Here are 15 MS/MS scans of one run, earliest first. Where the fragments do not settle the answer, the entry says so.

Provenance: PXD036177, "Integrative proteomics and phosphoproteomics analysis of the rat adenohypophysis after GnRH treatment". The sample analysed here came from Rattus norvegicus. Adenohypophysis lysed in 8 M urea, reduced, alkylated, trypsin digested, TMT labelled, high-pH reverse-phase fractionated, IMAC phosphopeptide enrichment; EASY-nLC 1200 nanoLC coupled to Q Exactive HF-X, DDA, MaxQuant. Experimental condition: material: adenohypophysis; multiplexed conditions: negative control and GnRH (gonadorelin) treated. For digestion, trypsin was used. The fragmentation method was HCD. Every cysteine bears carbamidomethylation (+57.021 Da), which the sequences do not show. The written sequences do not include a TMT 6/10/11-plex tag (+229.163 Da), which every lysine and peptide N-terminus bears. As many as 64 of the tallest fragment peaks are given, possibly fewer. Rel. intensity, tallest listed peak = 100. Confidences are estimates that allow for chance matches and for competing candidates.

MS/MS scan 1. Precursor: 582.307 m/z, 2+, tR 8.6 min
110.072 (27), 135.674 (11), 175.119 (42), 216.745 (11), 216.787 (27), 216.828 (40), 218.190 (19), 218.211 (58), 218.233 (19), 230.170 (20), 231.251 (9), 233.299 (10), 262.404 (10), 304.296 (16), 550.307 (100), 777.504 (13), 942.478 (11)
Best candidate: none found

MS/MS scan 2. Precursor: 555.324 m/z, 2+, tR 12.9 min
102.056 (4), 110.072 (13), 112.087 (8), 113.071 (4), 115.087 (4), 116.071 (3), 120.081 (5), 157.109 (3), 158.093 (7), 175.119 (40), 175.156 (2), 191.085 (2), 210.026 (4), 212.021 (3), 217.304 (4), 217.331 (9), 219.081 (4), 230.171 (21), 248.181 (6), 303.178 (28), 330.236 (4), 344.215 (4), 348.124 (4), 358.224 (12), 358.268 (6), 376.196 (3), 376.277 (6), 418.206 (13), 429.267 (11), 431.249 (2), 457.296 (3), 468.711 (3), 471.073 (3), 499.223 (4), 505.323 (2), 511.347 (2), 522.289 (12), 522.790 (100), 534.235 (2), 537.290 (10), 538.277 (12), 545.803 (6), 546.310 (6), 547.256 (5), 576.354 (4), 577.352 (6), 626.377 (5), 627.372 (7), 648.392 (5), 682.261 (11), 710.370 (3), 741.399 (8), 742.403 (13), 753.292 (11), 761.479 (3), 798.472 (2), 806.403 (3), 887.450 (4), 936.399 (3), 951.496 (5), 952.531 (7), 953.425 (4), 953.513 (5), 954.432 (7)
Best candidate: GAALQQHR (25%)
Peak labels: 110.072 is H immonium, 112.087 is R-NH3 immonium, 157.109 is y1-H2O+, 158.093 is y1-NH3+, 175.119 is y1+, 230.171 is intact tag, 330.236 is a2+, 358.224 is b2+, 429.267 is b3+, 546.310 is precursor-H2O++, 798.472 is b6+

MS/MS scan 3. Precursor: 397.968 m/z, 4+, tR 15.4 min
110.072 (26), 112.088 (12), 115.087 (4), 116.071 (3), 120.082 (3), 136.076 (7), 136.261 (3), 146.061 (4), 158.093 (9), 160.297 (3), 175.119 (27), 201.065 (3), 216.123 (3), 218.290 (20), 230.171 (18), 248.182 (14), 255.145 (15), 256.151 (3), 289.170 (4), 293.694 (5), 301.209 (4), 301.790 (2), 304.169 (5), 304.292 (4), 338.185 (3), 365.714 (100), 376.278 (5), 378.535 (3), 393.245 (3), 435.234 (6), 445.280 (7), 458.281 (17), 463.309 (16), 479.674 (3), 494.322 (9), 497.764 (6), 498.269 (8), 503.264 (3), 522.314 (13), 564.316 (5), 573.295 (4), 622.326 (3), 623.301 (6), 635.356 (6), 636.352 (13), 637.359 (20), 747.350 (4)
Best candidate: unassigned

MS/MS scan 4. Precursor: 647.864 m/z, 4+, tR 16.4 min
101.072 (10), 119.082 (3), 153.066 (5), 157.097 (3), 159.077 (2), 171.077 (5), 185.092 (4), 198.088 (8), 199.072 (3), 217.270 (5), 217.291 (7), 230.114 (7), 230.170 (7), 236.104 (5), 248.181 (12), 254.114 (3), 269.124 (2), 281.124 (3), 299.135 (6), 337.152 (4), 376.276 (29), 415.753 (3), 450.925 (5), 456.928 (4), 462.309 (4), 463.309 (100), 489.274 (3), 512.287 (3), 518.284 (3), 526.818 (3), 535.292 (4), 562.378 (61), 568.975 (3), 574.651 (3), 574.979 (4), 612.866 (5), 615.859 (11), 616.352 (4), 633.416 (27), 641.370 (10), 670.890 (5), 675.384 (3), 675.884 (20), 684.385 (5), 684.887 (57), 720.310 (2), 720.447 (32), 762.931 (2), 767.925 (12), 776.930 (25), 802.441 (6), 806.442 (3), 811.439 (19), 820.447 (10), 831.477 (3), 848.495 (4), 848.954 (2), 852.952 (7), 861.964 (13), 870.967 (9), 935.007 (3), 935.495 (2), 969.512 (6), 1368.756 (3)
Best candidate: unassigned

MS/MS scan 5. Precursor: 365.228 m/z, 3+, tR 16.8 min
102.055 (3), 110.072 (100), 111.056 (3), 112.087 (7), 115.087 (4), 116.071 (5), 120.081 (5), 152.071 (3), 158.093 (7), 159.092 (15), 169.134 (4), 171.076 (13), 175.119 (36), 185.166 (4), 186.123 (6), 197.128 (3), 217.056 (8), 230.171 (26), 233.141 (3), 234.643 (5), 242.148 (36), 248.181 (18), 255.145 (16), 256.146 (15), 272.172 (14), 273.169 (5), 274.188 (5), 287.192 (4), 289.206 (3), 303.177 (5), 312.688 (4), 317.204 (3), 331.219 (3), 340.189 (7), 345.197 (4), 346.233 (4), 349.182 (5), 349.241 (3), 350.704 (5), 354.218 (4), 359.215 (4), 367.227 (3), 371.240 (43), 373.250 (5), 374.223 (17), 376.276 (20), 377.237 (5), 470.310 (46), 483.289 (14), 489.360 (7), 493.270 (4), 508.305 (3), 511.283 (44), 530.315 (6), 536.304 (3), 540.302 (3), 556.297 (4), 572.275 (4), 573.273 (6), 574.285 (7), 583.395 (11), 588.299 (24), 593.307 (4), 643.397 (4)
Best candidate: SHGIVVPR (45%)
Peak labels: 110.072 is H immonium, 112.087 is R-NH3 immonium, 158.093 is y1-NH3+, 169.134 is internal VP-CO, 175.119 is y1+, 186.123 is y3++, 197.128 is internal VP, 230.171 is intact tag, 255.145 is y2-NH3+, 256.146 is b3++, 272.172 is y2+, 289.206 is a1+, 312.688 is b4++, 317.204 is b1+, 354.218 is y3-NH3+, 371.240 is y3+, 470.310 is y4+, 483.289 is a3+, 493.270 is b3-H2O+, 511.283 is b3+, 583.395 is y5+

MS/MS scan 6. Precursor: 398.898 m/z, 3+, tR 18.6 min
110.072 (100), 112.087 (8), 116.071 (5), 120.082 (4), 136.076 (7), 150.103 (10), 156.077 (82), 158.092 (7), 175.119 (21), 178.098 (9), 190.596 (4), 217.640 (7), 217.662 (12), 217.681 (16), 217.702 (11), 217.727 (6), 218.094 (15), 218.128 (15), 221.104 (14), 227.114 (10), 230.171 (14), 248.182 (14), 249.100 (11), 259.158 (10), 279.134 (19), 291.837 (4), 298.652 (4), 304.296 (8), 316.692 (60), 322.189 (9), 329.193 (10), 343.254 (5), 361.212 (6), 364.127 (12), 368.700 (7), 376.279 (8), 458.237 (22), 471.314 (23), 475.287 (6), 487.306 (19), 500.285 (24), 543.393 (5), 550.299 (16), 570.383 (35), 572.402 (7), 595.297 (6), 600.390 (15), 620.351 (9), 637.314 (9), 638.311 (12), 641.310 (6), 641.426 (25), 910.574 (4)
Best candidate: GLSIHEGPR (65%)
Peak labels: 110.072 is H immonium, 112.087 is R-NH3 immonium, 158.092 is y1-NH3+, 175.119 is y1+, 221.104 is y4-NH3++, 230.171 is intact tag, 329.193 is y3+, 458.237 is y4+, 487.306 is b3+, 595.297 is y5+, 600.390 is b4+

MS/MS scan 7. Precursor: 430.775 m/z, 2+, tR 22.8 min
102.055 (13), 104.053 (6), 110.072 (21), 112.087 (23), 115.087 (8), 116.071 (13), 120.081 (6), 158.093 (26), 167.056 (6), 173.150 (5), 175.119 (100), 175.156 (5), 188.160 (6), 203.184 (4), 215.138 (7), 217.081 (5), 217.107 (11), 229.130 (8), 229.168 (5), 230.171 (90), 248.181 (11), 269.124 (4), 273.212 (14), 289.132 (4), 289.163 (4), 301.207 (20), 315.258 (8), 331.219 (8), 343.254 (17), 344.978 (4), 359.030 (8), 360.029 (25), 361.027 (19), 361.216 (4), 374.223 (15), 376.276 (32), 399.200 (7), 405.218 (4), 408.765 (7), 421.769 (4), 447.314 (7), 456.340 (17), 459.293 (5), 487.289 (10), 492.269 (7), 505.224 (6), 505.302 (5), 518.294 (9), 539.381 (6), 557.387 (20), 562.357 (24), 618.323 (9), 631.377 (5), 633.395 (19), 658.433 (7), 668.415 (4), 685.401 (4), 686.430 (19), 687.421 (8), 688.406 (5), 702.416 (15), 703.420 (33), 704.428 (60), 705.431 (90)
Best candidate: unassigned

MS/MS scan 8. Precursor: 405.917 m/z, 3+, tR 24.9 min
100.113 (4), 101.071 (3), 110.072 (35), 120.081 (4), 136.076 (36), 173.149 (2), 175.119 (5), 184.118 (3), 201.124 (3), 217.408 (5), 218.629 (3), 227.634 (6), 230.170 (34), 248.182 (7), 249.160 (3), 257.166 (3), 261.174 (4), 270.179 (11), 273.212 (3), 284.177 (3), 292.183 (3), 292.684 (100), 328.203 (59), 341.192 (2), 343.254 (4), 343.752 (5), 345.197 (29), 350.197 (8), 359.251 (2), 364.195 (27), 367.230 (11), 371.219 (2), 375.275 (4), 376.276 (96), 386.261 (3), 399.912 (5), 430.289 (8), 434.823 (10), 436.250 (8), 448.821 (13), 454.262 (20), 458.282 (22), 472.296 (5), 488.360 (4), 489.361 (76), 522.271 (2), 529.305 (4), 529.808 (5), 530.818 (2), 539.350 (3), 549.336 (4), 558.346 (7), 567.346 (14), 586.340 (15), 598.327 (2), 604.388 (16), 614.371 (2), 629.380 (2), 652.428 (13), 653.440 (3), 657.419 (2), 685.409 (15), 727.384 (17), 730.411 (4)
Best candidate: GPEVDIK (35%)
Peak labels: 230.170 is intact tag, 359.251 is y1-NH3+, 376.276 is y1+, 399.912 is precursor-H2O+++, 489.361 is y2+, 604.388 is y3+, 727.384 is b5+

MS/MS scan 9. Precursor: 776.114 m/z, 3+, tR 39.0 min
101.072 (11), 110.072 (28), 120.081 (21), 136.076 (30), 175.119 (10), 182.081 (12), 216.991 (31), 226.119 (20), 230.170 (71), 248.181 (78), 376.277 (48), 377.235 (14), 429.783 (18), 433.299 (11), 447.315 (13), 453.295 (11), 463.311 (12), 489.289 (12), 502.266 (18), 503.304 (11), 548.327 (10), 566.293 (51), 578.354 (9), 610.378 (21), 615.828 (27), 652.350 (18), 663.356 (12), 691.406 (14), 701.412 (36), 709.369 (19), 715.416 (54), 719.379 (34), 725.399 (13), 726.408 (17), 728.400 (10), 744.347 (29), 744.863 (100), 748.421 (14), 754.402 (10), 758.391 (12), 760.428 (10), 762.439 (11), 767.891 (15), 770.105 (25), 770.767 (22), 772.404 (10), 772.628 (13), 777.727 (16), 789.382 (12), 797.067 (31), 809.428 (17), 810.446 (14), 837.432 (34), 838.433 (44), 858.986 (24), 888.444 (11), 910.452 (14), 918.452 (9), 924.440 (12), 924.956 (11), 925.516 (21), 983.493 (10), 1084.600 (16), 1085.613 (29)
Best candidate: RKDEISVDSLDFSK (90%)
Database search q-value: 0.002
Peak labels: 120.081 is F immonium, 230.170 is intact tag, 376.277 is y1+, 429.783 is b3++, 463.311 is y2+, 610.378 is y3+, 701.412 is b8++, 725.399 is y4+, 770.105 is precursor-H2O+++, 858.986 is b11++, 925.516 is y6+

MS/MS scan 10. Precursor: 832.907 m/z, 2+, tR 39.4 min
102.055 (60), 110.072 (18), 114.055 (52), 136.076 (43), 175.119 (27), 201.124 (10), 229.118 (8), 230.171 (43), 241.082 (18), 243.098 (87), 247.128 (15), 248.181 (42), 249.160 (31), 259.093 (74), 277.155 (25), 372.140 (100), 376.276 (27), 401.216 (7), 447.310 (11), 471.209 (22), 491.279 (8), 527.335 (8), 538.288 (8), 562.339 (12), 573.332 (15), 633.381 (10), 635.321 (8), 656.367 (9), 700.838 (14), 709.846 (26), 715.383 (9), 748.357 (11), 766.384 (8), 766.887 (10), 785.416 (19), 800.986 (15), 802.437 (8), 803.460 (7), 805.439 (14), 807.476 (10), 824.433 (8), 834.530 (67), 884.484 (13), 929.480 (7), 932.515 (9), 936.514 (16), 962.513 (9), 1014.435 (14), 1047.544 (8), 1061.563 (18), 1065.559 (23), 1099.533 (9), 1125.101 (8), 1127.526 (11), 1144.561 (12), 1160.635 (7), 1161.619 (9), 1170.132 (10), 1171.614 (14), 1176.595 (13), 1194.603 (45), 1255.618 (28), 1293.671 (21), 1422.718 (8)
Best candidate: no reliable match

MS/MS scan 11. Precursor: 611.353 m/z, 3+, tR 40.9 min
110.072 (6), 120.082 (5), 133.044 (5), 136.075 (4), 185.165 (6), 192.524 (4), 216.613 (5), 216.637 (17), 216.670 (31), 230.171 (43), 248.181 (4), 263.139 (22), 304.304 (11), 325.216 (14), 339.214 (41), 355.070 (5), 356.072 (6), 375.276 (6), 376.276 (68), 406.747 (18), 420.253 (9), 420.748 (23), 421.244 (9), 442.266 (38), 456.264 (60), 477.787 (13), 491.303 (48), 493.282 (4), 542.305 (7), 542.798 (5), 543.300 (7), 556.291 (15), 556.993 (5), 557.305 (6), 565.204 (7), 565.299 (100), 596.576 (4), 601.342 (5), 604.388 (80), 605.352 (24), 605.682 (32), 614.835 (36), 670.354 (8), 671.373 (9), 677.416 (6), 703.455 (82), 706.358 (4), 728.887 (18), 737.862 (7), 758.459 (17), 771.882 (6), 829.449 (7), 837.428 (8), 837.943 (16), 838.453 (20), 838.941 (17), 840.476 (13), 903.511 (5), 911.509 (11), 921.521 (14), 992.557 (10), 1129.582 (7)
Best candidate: no reliable match

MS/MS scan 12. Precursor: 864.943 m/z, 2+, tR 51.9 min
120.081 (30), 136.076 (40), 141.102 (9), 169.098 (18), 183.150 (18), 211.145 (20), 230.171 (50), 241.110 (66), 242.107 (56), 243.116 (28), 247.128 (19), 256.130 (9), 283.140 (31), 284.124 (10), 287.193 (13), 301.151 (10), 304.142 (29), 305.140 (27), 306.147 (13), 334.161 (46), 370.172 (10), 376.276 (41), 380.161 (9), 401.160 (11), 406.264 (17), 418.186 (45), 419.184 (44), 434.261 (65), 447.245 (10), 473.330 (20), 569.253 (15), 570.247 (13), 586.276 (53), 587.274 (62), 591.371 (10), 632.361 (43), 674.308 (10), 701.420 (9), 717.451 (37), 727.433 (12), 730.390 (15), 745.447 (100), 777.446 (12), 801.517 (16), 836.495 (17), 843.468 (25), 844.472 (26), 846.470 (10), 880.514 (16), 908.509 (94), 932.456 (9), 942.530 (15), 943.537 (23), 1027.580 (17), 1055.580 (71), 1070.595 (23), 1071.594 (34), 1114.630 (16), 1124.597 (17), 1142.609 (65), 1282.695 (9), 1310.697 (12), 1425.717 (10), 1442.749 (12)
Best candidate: none found

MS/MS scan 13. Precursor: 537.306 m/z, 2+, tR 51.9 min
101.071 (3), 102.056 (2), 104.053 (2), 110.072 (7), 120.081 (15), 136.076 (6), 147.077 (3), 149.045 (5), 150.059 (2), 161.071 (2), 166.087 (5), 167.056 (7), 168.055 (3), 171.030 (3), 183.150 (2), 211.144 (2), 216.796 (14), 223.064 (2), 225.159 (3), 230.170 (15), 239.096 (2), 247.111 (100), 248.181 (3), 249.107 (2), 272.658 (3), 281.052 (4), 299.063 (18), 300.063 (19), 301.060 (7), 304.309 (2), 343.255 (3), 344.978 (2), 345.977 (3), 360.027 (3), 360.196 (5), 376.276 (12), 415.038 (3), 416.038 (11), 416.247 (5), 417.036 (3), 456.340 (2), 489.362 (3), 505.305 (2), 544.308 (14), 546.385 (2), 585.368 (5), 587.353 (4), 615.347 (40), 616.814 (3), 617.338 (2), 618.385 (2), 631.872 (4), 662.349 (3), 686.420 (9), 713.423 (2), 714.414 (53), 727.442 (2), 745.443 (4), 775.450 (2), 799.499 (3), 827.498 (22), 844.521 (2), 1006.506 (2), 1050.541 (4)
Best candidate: unassigned

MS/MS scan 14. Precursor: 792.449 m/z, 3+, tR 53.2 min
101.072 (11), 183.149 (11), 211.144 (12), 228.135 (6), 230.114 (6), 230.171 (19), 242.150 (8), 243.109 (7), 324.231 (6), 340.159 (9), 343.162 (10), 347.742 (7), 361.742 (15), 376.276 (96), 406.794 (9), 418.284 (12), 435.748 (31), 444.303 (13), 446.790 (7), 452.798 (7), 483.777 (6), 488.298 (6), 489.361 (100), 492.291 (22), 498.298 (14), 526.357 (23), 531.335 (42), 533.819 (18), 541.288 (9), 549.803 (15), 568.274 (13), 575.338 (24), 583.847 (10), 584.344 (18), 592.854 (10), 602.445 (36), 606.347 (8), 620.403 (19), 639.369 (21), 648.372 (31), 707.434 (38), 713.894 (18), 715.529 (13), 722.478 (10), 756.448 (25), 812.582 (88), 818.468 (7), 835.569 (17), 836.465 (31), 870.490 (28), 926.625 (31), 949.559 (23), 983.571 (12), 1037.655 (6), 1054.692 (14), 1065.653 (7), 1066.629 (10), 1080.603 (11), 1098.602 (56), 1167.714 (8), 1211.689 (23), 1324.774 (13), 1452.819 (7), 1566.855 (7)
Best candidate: unidentified

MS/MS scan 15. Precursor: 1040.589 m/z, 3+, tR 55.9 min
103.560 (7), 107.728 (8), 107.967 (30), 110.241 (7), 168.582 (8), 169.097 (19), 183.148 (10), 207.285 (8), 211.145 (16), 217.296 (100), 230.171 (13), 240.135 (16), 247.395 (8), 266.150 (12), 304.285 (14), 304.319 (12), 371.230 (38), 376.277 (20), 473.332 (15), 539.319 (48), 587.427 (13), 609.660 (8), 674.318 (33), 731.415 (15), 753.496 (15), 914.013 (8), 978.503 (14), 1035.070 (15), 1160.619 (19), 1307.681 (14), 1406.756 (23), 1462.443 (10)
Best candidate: unidentified